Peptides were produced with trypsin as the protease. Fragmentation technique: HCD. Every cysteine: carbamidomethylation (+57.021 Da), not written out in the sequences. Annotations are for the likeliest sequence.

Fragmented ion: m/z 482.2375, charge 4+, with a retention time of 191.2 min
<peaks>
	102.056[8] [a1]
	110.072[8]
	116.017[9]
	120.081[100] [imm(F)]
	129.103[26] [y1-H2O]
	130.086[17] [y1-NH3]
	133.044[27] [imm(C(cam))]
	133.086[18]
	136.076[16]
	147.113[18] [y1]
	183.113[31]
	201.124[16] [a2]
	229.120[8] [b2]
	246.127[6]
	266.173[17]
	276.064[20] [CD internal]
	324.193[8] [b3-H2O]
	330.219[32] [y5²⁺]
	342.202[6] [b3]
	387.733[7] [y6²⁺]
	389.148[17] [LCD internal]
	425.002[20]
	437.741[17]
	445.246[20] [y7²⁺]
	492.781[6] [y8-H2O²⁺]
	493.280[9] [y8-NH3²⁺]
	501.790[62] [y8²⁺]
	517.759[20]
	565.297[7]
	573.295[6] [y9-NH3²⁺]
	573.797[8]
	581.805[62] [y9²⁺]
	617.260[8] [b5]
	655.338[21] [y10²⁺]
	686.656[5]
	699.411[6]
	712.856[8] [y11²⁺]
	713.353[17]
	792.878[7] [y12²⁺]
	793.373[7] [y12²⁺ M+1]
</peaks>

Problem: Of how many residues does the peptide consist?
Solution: Length: 15 residues.

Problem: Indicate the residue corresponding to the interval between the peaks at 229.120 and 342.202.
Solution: Gap of 113.082 observed, consistent with residue mass 113.084 for leucine or isoleucine (L/I).

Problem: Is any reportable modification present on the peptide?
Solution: No modifications to list.

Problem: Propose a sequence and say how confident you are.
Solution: EVLCDFCLDDTRRVK (0.99)